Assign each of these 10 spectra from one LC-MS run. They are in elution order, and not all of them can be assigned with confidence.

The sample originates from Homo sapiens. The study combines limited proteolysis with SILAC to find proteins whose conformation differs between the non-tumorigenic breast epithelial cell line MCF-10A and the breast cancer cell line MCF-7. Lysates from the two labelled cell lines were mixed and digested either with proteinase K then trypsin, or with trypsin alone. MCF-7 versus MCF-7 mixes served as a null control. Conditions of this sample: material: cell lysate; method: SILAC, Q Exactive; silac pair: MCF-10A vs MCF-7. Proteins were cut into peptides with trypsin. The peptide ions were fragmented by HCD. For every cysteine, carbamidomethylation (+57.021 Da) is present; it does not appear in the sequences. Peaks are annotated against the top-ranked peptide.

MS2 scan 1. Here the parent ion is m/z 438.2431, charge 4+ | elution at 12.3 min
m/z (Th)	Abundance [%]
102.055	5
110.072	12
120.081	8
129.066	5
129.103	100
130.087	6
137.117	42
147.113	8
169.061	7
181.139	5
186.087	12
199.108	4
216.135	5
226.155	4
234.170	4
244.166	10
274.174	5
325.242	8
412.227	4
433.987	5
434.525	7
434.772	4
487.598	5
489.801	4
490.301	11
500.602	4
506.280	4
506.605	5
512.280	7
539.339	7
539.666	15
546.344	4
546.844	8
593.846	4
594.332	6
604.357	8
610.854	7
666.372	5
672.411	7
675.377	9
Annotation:
mz,ion
147.113,y1
244.166,y2
610.854,y10(2+)
675.377,y11(2+)
512.280,y13(3+)
216.135,b2
129.103,y1-H2O
130.087,y1-NH3
226.155,y2-H2O
666.372,y11-H2O(2+)
199.108,b2-NH3
433.987,p-NH3(4+)
102.055,immonium E
120.081,immonium F
Plausible peptides:
- SKGQESFKKQEKTPK 90%

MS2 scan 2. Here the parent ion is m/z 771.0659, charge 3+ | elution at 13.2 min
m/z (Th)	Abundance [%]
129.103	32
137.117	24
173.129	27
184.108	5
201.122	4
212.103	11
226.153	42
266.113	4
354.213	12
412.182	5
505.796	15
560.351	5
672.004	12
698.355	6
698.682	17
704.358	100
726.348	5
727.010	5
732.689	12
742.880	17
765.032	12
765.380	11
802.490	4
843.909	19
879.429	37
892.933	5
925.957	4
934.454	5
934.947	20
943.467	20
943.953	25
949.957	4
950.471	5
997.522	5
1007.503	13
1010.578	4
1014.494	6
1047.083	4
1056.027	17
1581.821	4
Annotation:
mz,ion
560.351,y5
802.490,y7
1010.578,y9
505.796,y9(2+)
742.880,y14(2+)
843.909,y16(2+)
879.429,y17(2+)
943.467,y18(2+)
1007.503,y19(2+)
672.004,y19(3+)
1056.027,y20(2+)
704.358,y20(3+)
201.122,b2
934.454,y18-H2O(2+)
934.947,y18-NH3(2+)
173.129,a2
765.380,p-NH3(3+)
354.213,int PKQ
Plausible peptides:
- SLPKQASDTGSNDAHNKKAVSR 90%

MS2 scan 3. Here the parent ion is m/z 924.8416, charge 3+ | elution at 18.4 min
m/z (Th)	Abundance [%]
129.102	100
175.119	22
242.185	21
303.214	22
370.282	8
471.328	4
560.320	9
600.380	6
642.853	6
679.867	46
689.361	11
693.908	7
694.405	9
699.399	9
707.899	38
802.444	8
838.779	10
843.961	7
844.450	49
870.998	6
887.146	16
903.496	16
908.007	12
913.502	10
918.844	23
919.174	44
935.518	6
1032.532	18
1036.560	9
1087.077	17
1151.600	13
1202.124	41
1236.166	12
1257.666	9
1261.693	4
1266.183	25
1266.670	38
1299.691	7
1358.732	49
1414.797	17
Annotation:
mz,ion
175.119,y1
303.214,y2
560.320,y4
689.361,y5
802.444,y6
903.496,y7
1032.532,y8
1261.693,y10
1358.732,y11
679.867,y11(2+)
843.961,y14(2+)
908.007,y15(2+)
1036.560,y17(2+)
1087.077,y18(2+)
1151.600,y19(2+)
1202.124,y20(2+)
1266.183,y21(2+)
844.450,y21(3+)
887.146,y22(3+)
242.185,b2
370.282,b3
471.328,b4
600.380,b5
1414.797,b12
707.899,b12(2+)
870.998,b15(2+)
935.518,b16(2+)
1299.691,b22(2+)
1257.666,y21-NH3(2+)
642.853,b11-NH3(2+)
699.399,b12-NH3(2+)
918.844,p-H2O(3+)
919.174,p-NH3(3+)
Plausible peptides:
- LKKTETQEKNTLPTKETIEQEKR 99%

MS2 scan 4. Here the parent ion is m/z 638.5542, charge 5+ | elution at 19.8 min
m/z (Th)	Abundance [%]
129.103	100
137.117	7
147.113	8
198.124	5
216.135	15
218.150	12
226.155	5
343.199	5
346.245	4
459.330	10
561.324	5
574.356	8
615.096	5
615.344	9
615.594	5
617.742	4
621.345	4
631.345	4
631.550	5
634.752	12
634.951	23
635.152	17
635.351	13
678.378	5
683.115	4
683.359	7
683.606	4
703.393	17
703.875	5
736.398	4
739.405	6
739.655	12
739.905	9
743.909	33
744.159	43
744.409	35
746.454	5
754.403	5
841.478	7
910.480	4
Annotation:
mz,ion
147.113,y1
218.150,y2
346.245,y3
459.330,y4
574.356,y5
703.393,y6
678.378,y13(2+)
841.478,y16(2+)
561.324,y16(3+)
216.135,b2
910.480,b25(3+)
129.103,y1-H2O
343.199,y6-H2O(2+)
621.345,y12-NH3(2+)
198.124,b2-H2O
634.752,p-H2O(5+)
634.951,p-NH3(5+)
635.152,p-NH3(5+) isotope
635.351,p-NH3(5+) 2nd isotope
Plausible peptides:
- SKGQESFKKQEKTPKTPKGPSSVEDIKAK with an M+1 precursor 90%

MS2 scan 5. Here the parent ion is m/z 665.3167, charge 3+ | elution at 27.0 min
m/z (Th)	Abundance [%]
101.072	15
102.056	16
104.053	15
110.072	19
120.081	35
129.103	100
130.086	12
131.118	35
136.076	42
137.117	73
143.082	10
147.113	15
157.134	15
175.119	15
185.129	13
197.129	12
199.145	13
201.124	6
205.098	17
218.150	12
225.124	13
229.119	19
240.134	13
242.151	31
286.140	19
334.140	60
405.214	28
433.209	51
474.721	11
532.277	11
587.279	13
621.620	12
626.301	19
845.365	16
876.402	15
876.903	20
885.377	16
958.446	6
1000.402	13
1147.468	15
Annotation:
mz,ion
147.113,y1
218.150,y2
626.301,y5
885.377,y8
1000.402,y9
1147.468,y10
876.903,y15(2+)
242.151,b2
129.103,y1-H2O
130.086,y1-NH3
201.124,y2-NH3
225.124,b2-NH3
101.072,immonium Q
104.053,immonium M
120.081,immonium F
136.076,immonium Y
Plausible peptides:
- LQKGQ[+0.9840]KYFDSGDYNMAK 85%

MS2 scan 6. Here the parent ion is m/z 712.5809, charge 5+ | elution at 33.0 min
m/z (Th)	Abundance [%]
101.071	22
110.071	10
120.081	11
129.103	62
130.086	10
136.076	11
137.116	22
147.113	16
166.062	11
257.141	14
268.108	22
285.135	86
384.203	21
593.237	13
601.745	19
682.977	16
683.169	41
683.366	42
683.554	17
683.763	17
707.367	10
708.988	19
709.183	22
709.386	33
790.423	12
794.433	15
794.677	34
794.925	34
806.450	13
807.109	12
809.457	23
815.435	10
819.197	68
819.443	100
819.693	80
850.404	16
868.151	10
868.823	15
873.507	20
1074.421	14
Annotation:
mz,ion
147.113,y1
809.457,y15(2+)
873.507,y16(2+)
806.450,y23(3+)
868.151,y25(3+)
285.135,b2
384.203,b3
129.103,y1-H2O
130.086,y1-NH3
257.141,a2
708.988,p-NH3(5+)
110.071,immonium H
120.081,immonium F
709.183,p-NH3(5+) isotope
709.386,p-NH3(5+) 2nd isotope
Plausible peptides:
- FHVEEEGKGKDASGNKVKAEPAKIEAFRASLSK with an M+1 precursor 55%

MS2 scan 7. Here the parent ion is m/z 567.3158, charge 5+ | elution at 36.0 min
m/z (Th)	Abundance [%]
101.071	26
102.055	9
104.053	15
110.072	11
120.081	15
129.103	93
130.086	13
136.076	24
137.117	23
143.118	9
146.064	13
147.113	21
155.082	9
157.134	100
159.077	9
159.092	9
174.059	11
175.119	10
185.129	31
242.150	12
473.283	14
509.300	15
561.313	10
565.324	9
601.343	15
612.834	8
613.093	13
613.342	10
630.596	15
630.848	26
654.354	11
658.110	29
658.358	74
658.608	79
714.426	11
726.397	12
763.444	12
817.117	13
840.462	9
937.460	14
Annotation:
mz,ion
147.113,y1
937.460,y8
726.397,y19(3+)
840.462,y23(3+)
185.129,b2
129.103,y1-H2O
130.086,y1-NH3
157.134,a2
101.071,immonium Q
102.055,immonium E
136.076,immonium Y
159.092,immonium W
Plausible peptides:
- ALQASALKAWGGKKENLKAAQEEYVK with an M+1 precursor 60%

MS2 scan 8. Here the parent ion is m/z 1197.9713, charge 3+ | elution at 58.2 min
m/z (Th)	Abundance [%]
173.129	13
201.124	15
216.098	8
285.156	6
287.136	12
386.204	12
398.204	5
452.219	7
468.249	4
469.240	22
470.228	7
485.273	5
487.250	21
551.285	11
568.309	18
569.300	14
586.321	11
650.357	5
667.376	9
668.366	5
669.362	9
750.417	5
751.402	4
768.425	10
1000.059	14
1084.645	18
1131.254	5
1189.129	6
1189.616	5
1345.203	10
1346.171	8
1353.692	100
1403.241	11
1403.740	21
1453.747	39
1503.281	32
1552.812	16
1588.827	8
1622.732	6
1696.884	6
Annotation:
mz,ion
1084.645,y11
750.417,y15(2+)
1000.059,y19(2+)
1353.692,y25(2+)
1403.241,y26(2+)
1453.747,y27(2+)
1503.281,y28(2+)
1552.812,y29(2+)
201.124,b2
487.250,b5
586.321,b6
1345.203,y25-NH3(2+)
398.204,b4-H2O
469.240,b5-H2O
470.228,b5-NH3
568.309,b6-H2O
569.300,b6-NH3
667.376,b7-H2O
668.366,b7-NH3
768.425,b8-H2O
173.129,a2
216.098,int TN
285.156,int NAV
287.136,int TNA
386.204,int VTNA
1403.740,y26(2+) isotope
Plausible peptides:
- TVTNAVVTVPAYFNDSQRQATKDAGTIAGLNVLR with an M+1 precursor 90%

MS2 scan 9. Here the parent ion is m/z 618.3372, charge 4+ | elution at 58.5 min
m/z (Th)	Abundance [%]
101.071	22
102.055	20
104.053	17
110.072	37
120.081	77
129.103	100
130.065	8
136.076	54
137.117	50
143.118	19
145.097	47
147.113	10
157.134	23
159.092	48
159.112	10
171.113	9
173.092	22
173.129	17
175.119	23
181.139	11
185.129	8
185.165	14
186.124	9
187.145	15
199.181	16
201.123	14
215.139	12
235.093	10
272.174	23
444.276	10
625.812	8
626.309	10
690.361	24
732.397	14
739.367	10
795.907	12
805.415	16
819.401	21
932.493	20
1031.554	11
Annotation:
mz,ion
175.119,y1
690.361,y6
819.401,y7
932.493,y8
1031.554,y9
173.092,b2
145.097,a2
102.055,immonium E
104.053,immonium M
110.072,immonium H
120.081,immonium F
159.092,immonium W
Plausible peptides:
- TAWLDGKHVVFGKVLEGMEVVR 90%

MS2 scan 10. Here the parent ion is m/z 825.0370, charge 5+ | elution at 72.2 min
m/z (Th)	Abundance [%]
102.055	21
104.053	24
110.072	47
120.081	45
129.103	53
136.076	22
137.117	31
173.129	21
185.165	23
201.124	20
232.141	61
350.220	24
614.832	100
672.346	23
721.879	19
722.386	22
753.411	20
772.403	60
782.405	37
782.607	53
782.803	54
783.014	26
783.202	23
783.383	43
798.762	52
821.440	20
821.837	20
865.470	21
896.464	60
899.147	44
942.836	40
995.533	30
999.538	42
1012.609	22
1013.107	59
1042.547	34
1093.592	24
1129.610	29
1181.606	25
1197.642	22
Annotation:
mz,ion
232.141,y2
614.832,y11(2+)
672.346,y12(2+)
721.879,y13(2+)
772.403,y14(2+)
1093.592,y20(2+)
1197.642,y22(2+)
798.762,y22(3+)
865.470,y24(3+)
899.147,y25(3+)
942.836,y26(3+)
999.538,y28(3+)
1042.547,y29(3+)
782.405,y36(5+)
350.220,b3
783.383,b7
896.464,b8
995.533,b9
1181.606,b11
185.165,a2
821.440,p-NH3(5+)
173.129,int TV-CO
201.124,int TV
102.055,immonium E
104.053,immonium M
110.072,immonium H
120.081,immonium F
722.386,y13(2+) isotope
782.607,y36(5+) isotope
782.803,y36(5+) 2nd isotope
Plausible peptides:
- VIHDNFGIVEGLMTTVHAITATQKTVDGPSGKLWRDGR with an M+1 precursor 90%